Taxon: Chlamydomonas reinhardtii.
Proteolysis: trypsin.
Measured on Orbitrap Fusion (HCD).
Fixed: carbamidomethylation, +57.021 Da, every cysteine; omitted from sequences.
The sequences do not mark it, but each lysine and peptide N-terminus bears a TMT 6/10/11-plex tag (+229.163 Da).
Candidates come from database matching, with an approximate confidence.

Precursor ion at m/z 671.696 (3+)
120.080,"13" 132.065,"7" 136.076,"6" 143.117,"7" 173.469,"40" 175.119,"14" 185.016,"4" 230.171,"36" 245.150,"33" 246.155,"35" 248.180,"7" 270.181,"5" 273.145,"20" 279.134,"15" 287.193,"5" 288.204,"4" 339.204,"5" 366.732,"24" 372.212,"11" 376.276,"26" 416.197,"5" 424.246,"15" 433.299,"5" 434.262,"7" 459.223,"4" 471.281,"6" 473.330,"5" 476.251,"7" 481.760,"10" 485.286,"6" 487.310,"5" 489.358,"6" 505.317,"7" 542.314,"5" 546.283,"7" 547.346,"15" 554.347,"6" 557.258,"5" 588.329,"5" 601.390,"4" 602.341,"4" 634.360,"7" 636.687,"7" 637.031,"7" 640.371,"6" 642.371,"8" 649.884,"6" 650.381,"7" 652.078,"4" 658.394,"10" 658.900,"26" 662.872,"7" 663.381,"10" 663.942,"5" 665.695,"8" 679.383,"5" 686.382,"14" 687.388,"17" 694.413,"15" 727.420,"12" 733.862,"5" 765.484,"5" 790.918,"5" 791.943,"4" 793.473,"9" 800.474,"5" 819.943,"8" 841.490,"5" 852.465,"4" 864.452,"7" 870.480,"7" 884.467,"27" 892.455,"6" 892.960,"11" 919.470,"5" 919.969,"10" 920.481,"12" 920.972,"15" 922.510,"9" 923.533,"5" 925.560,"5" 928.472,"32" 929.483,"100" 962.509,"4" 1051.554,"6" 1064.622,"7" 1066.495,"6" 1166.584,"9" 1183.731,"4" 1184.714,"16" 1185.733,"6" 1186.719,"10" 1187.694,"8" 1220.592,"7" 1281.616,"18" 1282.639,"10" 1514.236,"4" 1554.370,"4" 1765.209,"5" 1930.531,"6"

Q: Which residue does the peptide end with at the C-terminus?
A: Residue: arginine (R).

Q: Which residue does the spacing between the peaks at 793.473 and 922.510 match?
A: The distance between the peaks is 129.037, which fits the residue mass of glutamate (E), 129.043.

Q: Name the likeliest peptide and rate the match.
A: GFLFVEEDDKEAR, probability 99%

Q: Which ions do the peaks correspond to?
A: 120.080 (imm. F), 175.119 (y(1)), 230.171 (whole tag), 246.155 (y(2)), 287.193 (b(1)), 366.732 (y(4)^2), 424.246 (y(5)^2), 434.262 (b(2)), 481.760 (y(6)^2), 546.283 (y(7)^2), 547.346 (b(3)), 665.695 (precursor-H2O^3), 694.413 (b(4)), 733.862 (y(10)^2), 765.484 (a(5)), 793.473 (b(5)), 819.943 (b(10)^2), 884.467 (b(11)^2), 919.969 (b(12)^2), 922.510 (b(6)), 962.509 (y(6)), 1051.554 (b(7)), 1166.584 (b(8)), 1220.592 (y(8)), 1281.616 (b(9))

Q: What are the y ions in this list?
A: y1, y2, y4, y5, y6, y7, y8 and y10.

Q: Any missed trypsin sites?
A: missed=1; after K10.

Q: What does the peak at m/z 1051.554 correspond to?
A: The peak at m/z 1051.554 comes from b(7), that is, the first 7 residues (GFLFVEE), charge 1+.